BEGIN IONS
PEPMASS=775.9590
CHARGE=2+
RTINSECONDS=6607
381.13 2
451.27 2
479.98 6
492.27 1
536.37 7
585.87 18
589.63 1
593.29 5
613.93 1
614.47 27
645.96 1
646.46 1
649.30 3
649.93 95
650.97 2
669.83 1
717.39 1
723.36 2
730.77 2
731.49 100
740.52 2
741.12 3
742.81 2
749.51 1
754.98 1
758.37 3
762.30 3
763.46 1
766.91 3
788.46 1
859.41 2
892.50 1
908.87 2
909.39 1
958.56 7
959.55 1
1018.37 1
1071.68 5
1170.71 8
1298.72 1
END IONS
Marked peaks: 381.13 is y4, 593.29 is y6, 614.47 is b3-H2O, 766.91 is precursor-H2O 2+, 958.56 is b7, 959.55 is b7 M+1, 1071.68 is b8, 1170.71 is b9, 1298.72 is b11
Best hit: [+304.2071]-VLDGVAVLVGAYA
Probability: 0.99
Alternative assignments: none in contention
PTMs: a TMTpro tag on the N-terminus
Molecular formula: C66[13C]7H120N14[15N]2O20
Monoisotopic mass: 1549.9040 Da
Precursor error: -0.4 ppm
Explained intensity: 18%
Measured neutral mass: 1549.903 Da
Residues the ladder does not order: V1-V7, G10-A11, Y12-A13

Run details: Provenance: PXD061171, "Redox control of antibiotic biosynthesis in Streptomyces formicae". Sampled organism(s): Streptomyces formicae. The digestion used trypsin. Instrument: Orbitrap Eclipse; fragmentation: CID. The fragment scans are low resolution (about ±0.5 m/z).